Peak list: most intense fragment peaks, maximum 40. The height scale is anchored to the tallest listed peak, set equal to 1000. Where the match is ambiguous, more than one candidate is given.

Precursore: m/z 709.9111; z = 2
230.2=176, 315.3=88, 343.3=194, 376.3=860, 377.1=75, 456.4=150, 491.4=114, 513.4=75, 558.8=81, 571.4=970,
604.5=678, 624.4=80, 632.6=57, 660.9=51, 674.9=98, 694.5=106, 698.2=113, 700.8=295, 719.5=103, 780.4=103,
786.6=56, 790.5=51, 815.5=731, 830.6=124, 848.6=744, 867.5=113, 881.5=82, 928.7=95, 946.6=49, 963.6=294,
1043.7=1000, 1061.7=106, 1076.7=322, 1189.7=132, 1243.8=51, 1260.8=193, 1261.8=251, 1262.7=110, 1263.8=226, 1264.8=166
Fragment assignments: 315.3: a1 | 343.3: b1 | 376.3: y1 | 377.1: y1+i | 456.4: b2 | 491.4: y2 | 571.4: b3 | 604.5: y3 | 700.8: prec-H2O²⁺ | 719.5: y4 | 815.5: b5 | 830.6: y5-H2O | 848.6: y5 | 928.7: b6 | 946.6: y6-NH3 | 963.6: y6 | 1043.7: b7 | 1076.7: y7
Best hit: (+229.16)-LLDEDLDK(+229.16)
Posterior probability: 99%
Runners-up: none
Error: +0.5 ppm
Intensity explained: 74%
Cleavages seen: 7 of 7
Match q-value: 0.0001
From protein: Kinesin-like protein KIF20B (KIF20B, Q96Q89)
Protein positions: 552-559
Precursor neutral mass: 1417.808 Da

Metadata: This one is from Homo sapiens. Experimental condition: run type: fraction series; strain: Jurkat; material: cells; health: T-cell acute lymphoblastic leukemia cell line; time: 4 hours; tmt channels: vehicle (DMSO) x3, ALV1 1 µM, ALV2 1 µM; fraction: 12. Proteolysis was carried out with trypsin. The instrument was Orbitrap Fusion Lumos, and the fragmentation method was CID. Fragment masses are of low resolution, good to about 0.5 m/z.